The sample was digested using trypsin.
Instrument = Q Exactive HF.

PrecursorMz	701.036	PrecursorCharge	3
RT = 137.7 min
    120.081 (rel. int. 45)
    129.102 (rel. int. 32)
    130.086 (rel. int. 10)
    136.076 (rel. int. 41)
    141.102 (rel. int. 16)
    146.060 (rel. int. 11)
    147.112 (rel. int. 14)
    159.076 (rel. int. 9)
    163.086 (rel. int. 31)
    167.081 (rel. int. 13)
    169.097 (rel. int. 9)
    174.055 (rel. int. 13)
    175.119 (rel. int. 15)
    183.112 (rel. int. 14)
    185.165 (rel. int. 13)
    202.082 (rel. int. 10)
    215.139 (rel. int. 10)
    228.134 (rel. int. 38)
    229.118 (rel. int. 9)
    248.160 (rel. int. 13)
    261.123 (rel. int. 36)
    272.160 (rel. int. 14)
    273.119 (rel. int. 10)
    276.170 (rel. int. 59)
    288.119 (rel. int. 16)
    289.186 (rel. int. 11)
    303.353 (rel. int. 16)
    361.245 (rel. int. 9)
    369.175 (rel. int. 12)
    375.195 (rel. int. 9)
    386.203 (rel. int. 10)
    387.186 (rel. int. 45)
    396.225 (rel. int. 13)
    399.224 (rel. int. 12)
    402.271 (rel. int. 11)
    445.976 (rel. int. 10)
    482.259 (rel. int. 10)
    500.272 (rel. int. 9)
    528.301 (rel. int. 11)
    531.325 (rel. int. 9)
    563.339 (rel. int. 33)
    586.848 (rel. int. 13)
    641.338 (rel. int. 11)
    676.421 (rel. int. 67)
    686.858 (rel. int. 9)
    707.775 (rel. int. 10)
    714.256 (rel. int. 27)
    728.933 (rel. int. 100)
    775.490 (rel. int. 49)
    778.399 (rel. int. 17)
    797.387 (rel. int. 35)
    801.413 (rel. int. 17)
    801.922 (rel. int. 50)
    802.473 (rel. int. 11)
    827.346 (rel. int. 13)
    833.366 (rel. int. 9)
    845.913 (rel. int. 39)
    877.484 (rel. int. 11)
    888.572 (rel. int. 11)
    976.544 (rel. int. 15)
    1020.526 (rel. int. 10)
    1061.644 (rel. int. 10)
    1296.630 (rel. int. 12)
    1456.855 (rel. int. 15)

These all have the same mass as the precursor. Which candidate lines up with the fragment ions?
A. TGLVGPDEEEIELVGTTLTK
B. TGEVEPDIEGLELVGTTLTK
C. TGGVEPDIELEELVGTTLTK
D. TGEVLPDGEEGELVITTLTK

Candidate D: TGEVLPDGEEGELVITTLTK. Count the b and y ions that match: 6 for A, 7 for B, 5 for C and 12 for D.

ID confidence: 0.99
Marked peaks: {"y1+": 147.112, "y2+": 248.160, "y3+": 361.245, "y5+": 563.339, "y6+": 676.421, "y7+": 775.490, "y8+": 888.572, "y15++": 801.413, "b2+": 159.076, "b3+": 288.119, "b4+": 387.186, "b5+": 500.272, "y1-H2O+": 129.102, "y1-NH3+": 130.086, "y13-NH3++": 686.858, "b4-H2O+": 369.175, "b5-H2O+": 482.259, "int GEVL": 399.224}
Probable second peptide in the scan: INSAIFPGIQGGPLVHVIAAK [z=3] - b2+ 228.134, y3+ 289.186, b4+ 386.203, y4+ 402.271, y11+ 1061.644, y15+ 1456.855